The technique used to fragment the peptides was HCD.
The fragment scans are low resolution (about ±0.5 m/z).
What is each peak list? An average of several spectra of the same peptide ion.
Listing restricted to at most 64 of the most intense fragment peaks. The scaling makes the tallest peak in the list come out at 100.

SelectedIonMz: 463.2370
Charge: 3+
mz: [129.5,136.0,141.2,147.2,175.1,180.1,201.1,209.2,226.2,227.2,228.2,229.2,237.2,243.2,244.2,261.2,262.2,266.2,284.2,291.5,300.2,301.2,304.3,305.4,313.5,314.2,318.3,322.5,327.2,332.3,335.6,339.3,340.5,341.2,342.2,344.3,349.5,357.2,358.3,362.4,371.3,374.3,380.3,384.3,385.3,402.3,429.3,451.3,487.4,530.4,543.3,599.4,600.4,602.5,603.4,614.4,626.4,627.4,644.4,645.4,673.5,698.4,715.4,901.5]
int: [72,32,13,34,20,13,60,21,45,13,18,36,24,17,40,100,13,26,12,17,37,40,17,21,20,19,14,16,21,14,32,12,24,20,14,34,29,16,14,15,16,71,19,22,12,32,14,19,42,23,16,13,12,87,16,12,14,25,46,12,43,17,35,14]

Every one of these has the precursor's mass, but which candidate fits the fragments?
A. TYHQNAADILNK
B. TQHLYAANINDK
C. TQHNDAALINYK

The peptide is TYHQNAADILNK (A). Count the b and y ions that match: 18 for A, 5 for B and 1 for C.

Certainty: 0.99
Peak annotations:
ion	m/z
y1	147.2
y2	261.2
y3	374.3
y4	487.4
y5	602.5
y6	673.5
b3	402.3
b4	530.4
b5	644.4
b6	715.4
b8	901.5
b8 2+	451.3
b5-NH3	627.4
a2	237.2
y4 2+ or y2-NH3	244.2
immonium Y	136.0
y5 isotope	603.4
b5 isotope	645.4